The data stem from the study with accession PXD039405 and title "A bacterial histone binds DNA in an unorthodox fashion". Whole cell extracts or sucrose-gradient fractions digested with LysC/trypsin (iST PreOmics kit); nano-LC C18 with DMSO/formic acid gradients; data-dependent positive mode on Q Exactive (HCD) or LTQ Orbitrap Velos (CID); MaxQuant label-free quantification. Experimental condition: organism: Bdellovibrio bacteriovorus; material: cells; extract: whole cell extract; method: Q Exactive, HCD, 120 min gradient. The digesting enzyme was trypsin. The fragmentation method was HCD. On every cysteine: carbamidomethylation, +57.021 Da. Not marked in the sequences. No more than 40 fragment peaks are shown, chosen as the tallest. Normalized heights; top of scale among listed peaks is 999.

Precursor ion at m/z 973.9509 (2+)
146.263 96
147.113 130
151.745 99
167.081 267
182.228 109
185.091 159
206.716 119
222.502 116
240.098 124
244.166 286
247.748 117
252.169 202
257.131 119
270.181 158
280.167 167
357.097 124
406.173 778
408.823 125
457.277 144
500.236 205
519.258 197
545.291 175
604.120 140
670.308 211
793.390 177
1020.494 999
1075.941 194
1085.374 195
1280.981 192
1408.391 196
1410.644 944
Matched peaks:
mz,ion
147.11,y1
244.17,y2
545.29,y5
1020.49,y9
1410.64,y13
240.10,b2
406.17,b4-18
519.26,b5-18
167.08,internal-PS-18
185.09,internal-PS
500.24,internal-PSISD
Proposed peptide: [Gln->pyro-Glu]-QQPSISDSTPSYQETAPK, probability 90%
Share of listed intensity explained: 59%
Protein match: Outer membrane beta-barrel domain-containing protein (B9G79_14355, A0A1Z3NAZ9)
Stretches of unproven order: Q1-Q2, P3-I5, S6-T9, P10-Q13, E14-A16